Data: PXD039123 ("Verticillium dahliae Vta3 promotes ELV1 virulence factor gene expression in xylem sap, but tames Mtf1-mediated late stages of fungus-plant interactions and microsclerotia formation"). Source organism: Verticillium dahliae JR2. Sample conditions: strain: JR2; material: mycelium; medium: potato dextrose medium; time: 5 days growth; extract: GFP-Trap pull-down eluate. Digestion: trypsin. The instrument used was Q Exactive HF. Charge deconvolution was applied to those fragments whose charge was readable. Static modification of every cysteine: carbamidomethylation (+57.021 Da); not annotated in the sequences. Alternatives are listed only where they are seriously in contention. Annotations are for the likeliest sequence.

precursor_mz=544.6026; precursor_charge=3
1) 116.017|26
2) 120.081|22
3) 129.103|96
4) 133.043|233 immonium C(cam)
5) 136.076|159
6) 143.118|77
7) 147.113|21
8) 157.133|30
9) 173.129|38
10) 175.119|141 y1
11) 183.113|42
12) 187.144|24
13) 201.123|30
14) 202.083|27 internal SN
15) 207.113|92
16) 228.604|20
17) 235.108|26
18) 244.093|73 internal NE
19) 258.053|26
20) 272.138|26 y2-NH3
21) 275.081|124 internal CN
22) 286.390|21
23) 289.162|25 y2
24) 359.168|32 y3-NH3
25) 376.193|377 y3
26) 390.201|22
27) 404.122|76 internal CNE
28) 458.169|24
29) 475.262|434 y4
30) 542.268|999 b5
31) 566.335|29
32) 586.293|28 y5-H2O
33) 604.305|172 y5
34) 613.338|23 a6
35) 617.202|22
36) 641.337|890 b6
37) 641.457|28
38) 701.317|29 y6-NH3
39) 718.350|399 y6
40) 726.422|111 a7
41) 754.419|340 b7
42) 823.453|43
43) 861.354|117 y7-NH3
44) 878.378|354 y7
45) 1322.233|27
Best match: NRGVDVICNEVSNR
ID confidence: almost certain
Modifications: only the fixed ones | Molecular formula: C64H110N24O24S | Calculated mass: 1630.7846 Da | Error: +0.9 ppm | Share of listed intensity explained: 84% | Species: Verticillium dahliae | Observed mass: 1630.786 Da